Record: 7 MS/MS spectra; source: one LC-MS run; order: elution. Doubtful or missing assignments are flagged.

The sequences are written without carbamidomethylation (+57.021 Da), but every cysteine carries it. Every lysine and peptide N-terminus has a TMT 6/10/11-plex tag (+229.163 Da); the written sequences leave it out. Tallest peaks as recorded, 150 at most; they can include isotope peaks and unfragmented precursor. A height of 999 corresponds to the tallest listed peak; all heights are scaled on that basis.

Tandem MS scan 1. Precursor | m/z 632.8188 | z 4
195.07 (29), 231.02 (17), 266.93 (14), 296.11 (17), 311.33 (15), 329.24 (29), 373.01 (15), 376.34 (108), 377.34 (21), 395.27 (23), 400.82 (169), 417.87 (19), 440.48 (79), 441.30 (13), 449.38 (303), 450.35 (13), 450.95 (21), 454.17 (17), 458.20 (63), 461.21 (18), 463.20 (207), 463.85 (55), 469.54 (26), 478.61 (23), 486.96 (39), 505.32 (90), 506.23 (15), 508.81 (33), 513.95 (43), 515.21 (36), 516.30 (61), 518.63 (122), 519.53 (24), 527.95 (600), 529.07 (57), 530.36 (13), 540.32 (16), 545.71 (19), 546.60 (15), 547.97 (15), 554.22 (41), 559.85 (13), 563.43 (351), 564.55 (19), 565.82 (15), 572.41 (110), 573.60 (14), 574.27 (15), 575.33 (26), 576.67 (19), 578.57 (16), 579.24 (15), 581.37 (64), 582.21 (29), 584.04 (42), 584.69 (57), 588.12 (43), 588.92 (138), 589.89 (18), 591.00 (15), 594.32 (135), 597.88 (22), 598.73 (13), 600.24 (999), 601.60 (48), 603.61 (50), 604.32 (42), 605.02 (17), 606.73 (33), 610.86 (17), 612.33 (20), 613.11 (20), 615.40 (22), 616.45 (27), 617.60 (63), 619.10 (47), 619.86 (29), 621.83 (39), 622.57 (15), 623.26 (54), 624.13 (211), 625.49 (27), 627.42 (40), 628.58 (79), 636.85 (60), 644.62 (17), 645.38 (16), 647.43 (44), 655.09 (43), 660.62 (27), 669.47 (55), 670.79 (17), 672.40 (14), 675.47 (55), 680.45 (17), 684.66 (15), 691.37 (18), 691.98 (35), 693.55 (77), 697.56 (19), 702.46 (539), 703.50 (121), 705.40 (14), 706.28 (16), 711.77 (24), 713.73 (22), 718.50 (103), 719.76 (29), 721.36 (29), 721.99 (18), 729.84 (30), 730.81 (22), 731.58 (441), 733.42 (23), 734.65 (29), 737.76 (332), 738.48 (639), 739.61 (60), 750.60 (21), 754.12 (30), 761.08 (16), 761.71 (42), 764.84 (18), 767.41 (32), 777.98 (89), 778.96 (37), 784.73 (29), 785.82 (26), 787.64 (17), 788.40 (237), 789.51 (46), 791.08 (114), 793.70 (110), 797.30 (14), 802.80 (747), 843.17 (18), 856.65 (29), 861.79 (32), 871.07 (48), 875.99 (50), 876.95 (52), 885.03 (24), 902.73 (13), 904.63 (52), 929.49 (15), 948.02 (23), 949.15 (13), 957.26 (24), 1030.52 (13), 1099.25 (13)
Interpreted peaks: y1 at 376.34 | y2 at 505.32 | y4 at 721.36 | y8++ at 572.41 | y10++ at 702.46 | y11++ at 737.76 | y12++ at 802.80 | y14+++ at 600.24 | b1 at 329.24 | b2 at 458.20 | b3 at 515.21 | b5 at 731.58 | b6 at 788.40 | b7++ at 463.20 | b8++ at 527.95 | b9++ at 563.43 | y1 M+1 at 377.34 | y2 M+1 at 506.23 | b6 M+1 at 789.51
Matches:
1. VEGTDGHEAFLLTEGSEEK + a sodium ion in place of a proton (+21.982 Da) (site open), 90%
Protein: Mitofusin-2 (MFN2, O95140)

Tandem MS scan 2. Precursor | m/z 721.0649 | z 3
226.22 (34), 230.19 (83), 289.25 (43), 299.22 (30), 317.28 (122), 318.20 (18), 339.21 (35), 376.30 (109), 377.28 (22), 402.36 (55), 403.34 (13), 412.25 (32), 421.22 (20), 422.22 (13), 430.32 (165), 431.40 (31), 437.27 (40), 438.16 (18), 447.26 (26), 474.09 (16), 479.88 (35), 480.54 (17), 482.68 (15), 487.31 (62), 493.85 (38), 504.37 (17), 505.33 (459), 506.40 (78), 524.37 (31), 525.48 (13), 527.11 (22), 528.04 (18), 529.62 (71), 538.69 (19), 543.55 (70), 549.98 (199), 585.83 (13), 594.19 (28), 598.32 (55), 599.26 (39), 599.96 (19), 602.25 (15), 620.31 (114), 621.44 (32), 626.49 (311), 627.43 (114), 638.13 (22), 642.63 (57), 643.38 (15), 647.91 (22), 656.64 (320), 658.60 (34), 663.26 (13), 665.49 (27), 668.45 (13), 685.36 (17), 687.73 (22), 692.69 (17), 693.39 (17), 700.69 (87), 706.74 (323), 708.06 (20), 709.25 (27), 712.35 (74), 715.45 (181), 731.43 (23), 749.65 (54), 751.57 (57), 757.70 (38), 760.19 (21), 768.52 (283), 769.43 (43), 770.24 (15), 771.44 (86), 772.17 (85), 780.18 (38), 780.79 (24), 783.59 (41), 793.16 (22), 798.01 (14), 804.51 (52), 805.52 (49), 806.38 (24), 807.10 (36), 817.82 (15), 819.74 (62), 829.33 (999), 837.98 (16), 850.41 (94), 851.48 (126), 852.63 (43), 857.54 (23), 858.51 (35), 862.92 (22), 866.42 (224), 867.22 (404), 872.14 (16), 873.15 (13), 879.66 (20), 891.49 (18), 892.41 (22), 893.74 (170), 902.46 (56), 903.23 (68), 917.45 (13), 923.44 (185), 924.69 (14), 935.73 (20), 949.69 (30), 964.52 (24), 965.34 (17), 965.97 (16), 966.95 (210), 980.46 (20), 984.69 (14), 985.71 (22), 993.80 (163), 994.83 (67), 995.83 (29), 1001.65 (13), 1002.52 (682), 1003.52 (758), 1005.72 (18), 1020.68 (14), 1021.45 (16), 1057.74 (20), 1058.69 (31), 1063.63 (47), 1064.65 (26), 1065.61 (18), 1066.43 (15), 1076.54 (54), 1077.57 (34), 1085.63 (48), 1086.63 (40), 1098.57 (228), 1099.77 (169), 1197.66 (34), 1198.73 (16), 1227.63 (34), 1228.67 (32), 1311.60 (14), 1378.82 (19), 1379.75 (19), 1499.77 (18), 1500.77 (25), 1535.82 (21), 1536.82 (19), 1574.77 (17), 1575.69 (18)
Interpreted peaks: y1 at 376.30 | y2 at 505.33 | y3 at 620.31 | y5 at 850.41 | y7 at 1098.57 | y7++ at 549.98 | y8 at 1197.66 | y11 at 1535.82 | y11++ at 768.52 | y13++ at 866.42 | y14++ at 923.44 | b1 at 317.28 | b2 at 430.32 | b4 at 626.49 | b6 at 851.48 | b8 at 1063.63 | b10++ at 656.64 | b11++ at 706.74 | b12++ at 771.44 | b13++ at 829.33 | b14++ at 893.74 | y2-H2O at 487.31 | y4-H2O at 731.43 | a1 at 289.25 | a2 at 402.36 | prec-H2O+++ at 715.45 | y1 M+1 at 377.28 | b2 M+1 at 431.40 | y2 M+1 at 506.40 | y3 M+1 at 621.44 | b4 M+1 at 627.43 | b6 M+1 at 852.63 | b8 M+1 at 1064.65 | y8 M+1 at 1198.73 | y11 M+1 at 1536.82
Matches:
1. SLPVPQLVPETEDEK with a sodium ion in place of a proton (+21.982 Da) (unlocalised), 90%
Protein: Cytosolic acyl coenzyme A thioester hydrolase (ACOT7, O00154)

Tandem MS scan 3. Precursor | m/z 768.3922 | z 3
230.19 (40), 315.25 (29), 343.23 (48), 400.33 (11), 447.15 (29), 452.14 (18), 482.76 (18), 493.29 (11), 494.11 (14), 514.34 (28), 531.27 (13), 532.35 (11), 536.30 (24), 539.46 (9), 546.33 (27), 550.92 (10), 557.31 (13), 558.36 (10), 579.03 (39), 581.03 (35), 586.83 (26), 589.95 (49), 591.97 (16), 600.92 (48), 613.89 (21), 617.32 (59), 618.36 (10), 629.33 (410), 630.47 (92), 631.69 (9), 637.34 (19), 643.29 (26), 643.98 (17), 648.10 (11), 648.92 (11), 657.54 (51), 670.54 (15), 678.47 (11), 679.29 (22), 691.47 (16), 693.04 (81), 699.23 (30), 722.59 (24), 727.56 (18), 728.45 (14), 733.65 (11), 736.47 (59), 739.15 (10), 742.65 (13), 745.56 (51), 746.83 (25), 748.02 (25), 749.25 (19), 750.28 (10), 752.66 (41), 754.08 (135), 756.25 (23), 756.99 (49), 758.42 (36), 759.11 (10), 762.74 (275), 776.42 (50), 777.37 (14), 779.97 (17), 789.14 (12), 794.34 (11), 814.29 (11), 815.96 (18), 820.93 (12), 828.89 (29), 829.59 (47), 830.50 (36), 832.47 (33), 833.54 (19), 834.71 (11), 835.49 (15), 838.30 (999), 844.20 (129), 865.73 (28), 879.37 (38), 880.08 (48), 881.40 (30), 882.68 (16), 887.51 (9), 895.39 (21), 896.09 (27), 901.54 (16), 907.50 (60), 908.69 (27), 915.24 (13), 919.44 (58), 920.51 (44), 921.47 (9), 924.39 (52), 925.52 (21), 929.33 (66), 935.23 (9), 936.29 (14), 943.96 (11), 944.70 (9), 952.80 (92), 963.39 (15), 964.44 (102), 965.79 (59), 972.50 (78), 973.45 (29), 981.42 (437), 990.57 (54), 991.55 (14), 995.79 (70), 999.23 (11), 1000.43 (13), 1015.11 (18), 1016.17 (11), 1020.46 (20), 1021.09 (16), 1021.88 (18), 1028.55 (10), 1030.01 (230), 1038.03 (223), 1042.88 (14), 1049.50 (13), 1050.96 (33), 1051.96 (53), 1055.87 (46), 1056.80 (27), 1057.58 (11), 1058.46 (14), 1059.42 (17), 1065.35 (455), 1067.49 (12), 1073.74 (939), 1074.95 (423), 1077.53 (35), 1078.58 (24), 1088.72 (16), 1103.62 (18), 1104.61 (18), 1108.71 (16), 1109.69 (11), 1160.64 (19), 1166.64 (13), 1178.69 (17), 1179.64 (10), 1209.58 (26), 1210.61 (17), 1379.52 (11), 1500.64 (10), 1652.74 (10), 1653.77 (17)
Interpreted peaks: no ion series assigned
Matches: unidentified

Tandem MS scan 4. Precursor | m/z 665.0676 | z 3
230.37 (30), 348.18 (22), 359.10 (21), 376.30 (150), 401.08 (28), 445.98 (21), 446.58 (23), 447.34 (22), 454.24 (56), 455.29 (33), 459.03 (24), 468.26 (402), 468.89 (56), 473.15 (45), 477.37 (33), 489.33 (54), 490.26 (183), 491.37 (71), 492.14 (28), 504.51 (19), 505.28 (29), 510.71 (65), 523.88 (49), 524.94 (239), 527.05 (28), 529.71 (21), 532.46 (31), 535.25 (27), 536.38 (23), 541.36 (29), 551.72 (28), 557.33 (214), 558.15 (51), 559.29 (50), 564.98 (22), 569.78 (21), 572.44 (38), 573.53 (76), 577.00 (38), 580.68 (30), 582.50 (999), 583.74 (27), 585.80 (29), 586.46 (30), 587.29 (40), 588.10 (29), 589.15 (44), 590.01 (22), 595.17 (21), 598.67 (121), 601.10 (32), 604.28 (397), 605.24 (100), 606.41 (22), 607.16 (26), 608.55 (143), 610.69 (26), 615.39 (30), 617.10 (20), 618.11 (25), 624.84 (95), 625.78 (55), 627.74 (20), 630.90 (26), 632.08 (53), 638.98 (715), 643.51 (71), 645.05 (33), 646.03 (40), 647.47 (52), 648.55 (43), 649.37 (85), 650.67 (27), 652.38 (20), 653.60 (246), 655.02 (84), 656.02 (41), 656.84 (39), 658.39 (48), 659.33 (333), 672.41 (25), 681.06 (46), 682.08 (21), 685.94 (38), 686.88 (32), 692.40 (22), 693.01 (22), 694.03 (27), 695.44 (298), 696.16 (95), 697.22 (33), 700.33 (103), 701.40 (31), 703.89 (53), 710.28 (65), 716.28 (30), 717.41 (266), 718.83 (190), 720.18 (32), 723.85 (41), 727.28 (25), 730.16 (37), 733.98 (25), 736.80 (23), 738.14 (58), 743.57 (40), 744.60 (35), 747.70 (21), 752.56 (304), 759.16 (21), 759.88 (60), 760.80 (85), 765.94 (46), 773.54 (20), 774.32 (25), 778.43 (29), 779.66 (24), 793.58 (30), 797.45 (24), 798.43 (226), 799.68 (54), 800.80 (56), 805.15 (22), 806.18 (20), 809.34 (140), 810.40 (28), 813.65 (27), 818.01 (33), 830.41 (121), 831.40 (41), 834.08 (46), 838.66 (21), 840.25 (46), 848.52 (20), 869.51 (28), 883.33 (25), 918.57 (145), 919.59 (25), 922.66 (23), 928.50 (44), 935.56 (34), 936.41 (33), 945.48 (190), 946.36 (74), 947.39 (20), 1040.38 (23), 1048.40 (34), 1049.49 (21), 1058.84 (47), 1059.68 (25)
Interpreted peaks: y1 at 376.30 | y2 at 490.26 | y3 at 604.28 | y4 at 717.41 | y5 at 830.41 | y6 at 945.48 | y8++ at 598.67 | y10++ at 718.83 | b3 at 557.33 | b5 at 798.43 | b6 at 935.56 | b6++ at 468.26 | b7++ at 524.94 | b8++ at 582.50 | b9++ at 638.98 | b10++ at 695.44 | b11++ at 752.56 | b12++ at 809.34 | y4-NH3 at 700.33 | b4-H2O at 652.38 | prec-H2O+++ at 659.33 | y2 M+1 at 491.37 | b3 M+1 at 558.15 | y3 M+1 at 605.24 | y4-NH3 M+1 at 701.40 | y5 M+1 at 831.40 | y6 M+1 at 946.36
Matches:
1. LVN(deam)LQHLDLLNNK, 95%
Chemical formula: C84[13C]8H155N21[15N]2O25 | Calculated mass: 1992.1774 Da | Bond coverage: 9 of 12 | Protein: Leucine-rich repeat-containing protein 59 (LRRC59, Q96AG4)

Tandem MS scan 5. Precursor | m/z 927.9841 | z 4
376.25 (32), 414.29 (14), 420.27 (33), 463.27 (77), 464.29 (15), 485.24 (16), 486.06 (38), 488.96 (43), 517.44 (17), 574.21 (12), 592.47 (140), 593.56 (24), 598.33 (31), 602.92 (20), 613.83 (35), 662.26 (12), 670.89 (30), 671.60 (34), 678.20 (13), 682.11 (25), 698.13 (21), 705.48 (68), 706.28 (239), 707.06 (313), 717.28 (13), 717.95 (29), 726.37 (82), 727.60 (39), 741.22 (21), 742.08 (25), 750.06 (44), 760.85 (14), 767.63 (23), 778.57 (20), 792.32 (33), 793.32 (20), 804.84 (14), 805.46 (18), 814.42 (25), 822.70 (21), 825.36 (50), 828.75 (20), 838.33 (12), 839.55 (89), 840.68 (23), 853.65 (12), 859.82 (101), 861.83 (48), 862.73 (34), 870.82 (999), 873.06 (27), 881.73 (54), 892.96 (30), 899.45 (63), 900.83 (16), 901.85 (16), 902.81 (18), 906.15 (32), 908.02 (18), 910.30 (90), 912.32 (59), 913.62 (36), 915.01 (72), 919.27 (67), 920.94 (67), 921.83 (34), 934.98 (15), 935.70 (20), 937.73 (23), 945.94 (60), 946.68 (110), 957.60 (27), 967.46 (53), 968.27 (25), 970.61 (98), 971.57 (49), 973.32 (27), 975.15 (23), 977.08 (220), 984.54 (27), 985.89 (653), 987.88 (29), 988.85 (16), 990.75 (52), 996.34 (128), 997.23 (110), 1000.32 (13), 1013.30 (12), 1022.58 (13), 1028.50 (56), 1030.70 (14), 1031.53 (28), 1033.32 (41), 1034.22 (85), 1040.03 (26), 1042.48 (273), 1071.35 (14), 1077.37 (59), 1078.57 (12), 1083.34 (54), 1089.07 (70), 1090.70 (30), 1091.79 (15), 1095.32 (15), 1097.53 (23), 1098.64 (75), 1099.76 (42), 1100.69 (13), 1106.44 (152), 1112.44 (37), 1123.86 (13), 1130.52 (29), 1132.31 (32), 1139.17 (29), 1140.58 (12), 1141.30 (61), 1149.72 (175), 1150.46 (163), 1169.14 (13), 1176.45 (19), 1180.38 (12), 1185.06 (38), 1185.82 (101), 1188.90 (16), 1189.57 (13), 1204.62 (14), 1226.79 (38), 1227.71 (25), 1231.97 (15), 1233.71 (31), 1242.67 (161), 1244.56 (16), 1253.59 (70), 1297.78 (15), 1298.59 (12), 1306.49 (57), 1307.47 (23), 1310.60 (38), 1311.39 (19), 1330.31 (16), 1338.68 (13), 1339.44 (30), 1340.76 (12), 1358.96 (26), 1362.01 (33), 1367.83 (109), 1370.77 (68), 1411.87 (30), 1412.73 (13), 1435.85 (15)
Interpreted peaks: y1 at 376.25 | y2 at 463.27 | y3 at 592.47 | y4 at 705.48 | y15++ at 870.82 | y16++ at 920.94 | y18++ at 1042.48 | y19++ at 1106.44 | y20++ at 1149.72 | y21++ at 1185.06 | b4 at 598.33 | b5 at 726.37 | b6 at 839.55 | b7 at 970.61 | b8 at 1098.64 | b9 at 1226.79 | b11 at 1411.87 | b17++ at 1034.22 | y17++ or b16++ at 985.89 | y2 M+1 at 464.29 | y3 M+1 at 593.56 | b6 M+1 at 840.68 | b7 M+1 at 971.57 | b8 M+1 at 1099.76 | b9 M+1 at 1227.71 | b11 M+1 at 1412.73
Matches:
1. LAALQLMQQNASQLETPSSLENGGPSSLESK, carrying a sodium ion in place of a proton (+21.982 Da) at an undetermined site, 90%
Protein: Clustered mitochondria protein homolog (CLUH, O75153)

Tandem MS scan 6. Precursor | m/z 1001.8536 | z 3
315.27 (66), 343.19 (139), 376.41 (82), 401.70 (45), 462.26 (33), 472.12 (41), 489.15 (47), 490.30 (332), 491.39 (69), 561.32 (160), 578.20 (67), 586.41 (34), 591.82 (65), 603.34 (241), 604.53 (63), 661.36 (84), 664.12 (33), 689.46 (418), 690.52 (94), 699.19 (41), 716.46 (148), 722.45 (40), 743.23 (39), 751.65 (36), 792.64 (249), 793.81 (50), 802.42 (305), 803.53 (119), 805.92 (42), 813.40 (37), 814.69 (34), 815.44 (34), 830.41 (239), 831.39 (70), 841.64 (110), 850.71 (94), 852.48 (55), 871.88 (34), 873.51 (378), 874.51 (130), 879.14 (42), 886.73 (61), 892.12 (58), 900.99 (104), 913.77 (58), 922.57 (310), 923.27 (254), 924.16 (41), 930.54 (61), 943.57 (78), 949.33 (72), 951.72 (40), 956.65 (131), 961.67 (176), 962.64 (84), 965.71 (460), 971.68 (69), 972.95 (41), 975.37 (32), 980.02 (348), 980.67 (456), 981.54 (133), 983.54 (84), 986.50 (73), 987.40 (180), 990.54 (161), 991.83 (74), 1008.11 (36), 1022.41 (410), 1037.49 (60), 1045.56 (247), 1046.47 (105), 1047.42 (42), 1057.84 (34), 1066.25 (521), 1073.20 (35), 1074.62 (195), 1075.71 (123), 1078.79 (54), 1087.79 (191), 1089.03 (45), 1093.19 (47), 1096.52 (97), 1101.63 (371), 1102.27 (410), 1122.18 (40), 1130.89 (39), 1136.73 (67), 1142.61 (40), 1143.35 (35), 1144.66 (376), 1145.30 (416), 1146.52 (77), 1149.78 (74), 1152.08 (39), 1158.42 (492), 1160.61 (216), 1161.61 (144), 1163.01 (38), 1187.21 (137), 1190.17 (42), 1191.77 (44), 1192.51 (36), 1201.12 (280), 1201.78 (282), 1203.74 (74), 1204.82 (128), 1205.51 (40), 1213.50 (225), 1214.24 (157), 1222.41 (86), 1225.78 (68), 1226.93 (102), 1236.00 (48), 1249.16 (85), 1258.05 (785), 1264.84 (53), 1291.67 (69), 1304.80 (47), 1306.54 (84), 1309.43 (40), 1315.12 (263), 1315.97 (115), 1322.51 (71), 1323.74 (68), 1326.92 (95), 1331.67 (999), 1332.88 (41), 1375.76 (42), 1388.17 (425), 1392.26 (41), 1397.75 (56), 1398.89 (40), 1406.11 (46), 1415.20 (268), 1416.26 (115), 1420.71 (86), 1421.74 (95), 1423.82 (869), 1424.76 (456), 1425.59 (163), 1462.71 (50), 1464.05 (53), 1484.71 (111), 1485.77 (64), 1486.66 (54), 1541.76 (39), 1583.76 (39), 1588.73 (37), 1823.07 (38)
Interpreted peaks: y3 at 603.34 | y4 at 716.46 | y6 at 961.67 | y7 at 1074.62 | y8 at 1225.78 | y10 at 1397.75 | y11 at 1484.71 | y12 at 1583.76 | y12++ at 792.64 | y14++ at 922.57 | y15++ at 980.02 | y16++ at 1037.49 | y17++ at 1066.25 | y18++ at 1101.63 | y19++ at 1158.42 | y20++ at 1222.41 | b1 at 343.19 | b3 at 561.32 | b4 at 689.46 | b5 at 802.42 | b6 at 873.51 | b7 at 930.54 | b8 at 1045.56 | b9 at 1160.61 | b10 at 1291.67 | b11 at 1420.71 | b16++ at 965.71 | b17++ at 1022.41 | b18++ at 1087.79 | b19++ at 1144.66 | b20++ at 1201.12 | b22++ at 1315.12 | y3-NH3 at 586.41 | y6-H2O at 943.57 | b9-H2O at 1142.61 | b13-H2O at 1588.73 | b16-H2O++ at 956.65 | a1 at 315.27 | a2 at 462.26 | a4 at 661.36 | y2 or b2 at 490.30 | y5 or b14-H2O++ at 830.41 | y21++ or b21++ at 1258.05 | y3 M+1 at 604.53 | b4 M+1 at 690.52 | b5 M+1 at 803.53 | b6 M+1 at 874.51 | y6 M+1 at 962.64 | b8 M+1 at 1046.47 | y7 M+1 at 1075.71 | b9 M+1 at 1161.61 | y10 M+1 at 1398.89 | b11 M+1 at 1421.74 | y11 M+1 at 1485.77
Matches:
1. LFAQLAGDDMEVSATELMNILNK plus a sodium ion in place of a proton (+21.982 Da), site not determined, 90%
Protein: Calpain small subunit 1 (CAPNS1, P04632)

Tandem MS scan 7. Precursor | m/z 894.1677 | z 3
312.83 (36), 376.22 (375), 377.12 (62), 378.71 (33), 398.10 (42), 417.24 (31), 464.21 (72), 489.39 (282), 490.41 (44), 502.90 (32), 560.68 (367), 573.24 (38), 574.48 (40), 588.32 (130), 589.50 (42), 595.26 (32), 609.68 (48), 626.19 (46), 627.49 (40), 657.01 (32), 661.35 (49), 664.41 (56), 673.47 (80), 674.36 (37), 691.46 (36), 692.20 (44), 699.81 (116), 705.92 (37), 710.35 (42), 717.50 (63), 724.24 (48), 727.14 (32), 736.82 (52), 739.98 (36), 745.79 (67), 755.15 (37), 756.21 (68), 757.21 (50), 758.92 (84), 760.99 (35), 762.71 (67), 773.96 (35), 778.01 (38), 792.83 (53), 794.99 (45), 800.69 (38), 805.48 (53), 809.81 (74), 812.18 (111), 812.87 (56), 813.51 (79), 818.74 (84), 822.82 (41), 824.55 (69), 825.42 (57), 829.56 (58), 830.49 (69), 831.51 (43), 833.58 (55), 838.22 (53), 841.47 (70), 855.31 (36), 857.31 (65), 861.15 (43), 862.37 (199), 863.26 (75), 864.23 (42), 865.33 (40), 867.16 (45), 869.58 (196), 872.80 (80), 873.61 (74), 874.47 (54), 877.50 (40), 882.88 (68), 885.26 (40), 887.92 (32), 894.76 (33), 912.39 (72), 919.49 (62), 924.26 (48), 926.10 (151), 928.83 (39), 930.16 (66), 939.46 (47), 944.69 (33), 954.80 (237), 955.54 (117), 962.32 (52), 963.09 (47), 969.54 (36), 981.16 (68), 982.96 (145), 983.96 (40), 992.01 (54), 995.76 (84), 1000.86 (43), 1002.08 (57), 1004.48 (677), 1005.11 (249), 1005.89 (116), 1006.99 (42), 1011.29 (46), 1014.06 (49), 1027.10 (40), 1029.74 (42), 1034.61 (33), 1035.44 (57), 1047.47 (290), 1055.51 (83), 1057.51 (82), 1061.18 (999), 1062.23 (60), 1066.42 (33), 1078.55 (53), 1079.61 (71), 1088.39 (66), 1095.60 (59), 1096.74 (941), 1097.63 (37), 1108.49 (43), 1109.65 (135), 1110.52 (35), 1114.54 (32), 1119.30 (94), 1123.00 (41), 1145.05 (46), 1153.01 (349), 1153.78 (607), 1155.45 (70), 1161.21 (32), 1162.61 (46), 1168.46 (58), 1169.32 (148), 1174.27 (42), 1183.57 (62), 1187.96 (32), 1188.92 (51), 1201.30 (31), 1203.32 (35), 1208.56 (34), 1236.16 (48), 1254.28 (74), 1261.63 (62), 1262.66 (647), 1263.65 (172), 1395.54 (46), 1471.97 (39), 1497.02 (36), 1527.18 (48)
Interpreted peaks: no ion series assigned
Matches: unknown

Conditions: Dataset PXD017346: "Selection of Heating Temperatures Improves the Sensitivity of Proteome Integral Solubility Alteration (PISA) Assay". Sample: Homo sapiens. Lysates reduced (TCEP), alkylated (iodoacetamide), SP3 on-bead Lys-C/trypsin digestion, TMT labelling, pooling, high-pH reversed-phase fractionation into 24 fractions; LC-MS/MS with FAIMS on Orbitrap Fusion. The sample: material: cell line lysate. enzyme=trypsin. MS/MS on Orbitrap Fusion, fragmentation by CID. Fragment m/z values are accurate only to about 0.5.